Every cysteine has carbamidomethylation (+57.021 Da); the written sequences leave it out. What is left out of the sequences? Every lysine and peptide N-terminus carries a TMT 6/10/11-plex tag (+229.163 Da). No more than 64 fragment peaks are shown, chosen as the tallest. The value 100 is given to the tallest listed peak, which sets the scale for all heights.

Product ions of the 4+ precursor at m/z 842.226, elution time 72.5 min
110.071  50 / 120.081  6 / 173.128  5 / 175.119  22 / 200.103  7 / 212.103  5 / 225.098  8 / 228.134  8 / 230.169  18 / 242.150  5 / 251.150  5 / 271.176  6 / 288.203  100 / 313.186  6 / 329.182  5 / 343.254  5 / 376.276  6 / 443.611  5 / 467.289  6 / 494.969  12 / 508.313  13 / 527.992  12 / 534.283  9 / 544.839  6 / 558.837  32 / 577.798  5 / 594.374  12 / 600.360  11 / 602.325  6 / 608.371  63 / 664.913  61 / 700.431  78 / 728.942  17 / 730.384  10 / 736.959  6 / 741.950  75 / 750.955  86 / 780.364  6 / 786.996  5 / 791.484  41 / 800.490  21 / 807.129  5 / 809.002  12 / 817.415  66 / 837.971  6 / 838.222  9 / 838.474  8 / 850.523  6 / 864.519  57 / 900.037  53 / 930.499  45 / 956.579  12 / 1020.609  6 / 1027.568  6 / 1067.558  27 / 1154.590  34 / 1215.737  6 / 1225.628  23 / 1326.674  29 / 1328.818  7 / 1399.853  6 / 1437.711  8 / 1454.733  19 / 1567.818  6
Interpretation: LGKEETVLATVQALQTASHLSQQADLR (confident)
PTMs: only the fixed ones
Molecular formula: C140[13C]8H251N39[15N]2O47
Theoretical neutral mass: 3364.8720 Da
Matched intensity: 89%
Bond coverage: 21 of 26
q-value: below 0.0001
Neutral mass: 3364.875 Da
Residues the ladder does not order: G2-E5, Q23-D25
Ions assigned: 288.203 y2, 750.955 b10^2, 700.431 b9^2, 741.950 b10-18^2, 817.415 y7, 608.371 b7^2, 664.913 b8^2, 864.519 b12^2, 900.037 b13^2, 110.071 imm(H), 930.499 y8, 791.484 b11-18^2, 1154.590 y10, 558.837 b6^2, 1326.674 y12, 1067.558 y9, 1225.628 y11, 175.119 y1, 800.490 b11^2, 1454.733 y13, 230.169 whole tag, 508.313 b5^2, 956.579 b14^2, 730.384 y6, 534.283 y9^2, 838.222 precursor-17^4 isotope, 225.098 internal-SH, 838.474 precursor-17^4 2nd isotope, 1437.711 y13-17, 228.134 internal-VQ, 200.103 internal-QA, 1328.818 b8, 1215.737 b7, 602.325 y5, 1567.818 y14, 837.971 precursor-17^4, 1020.609 b15^2, 271.176 y2-17, 1399.853 b9, 313.186 internal-QAL, 329.182 internal-TVQ, 577.798 y10^2, 251.150 internal-HL, 343.254 b1, 242.150 internal-LQ

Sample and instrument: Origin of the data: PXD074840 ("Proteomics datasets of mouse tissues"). This one is from Mus musculus. Digestion: trypsin. MS instrument: Orbitrap Exploris 240 | fragmentation: HCD.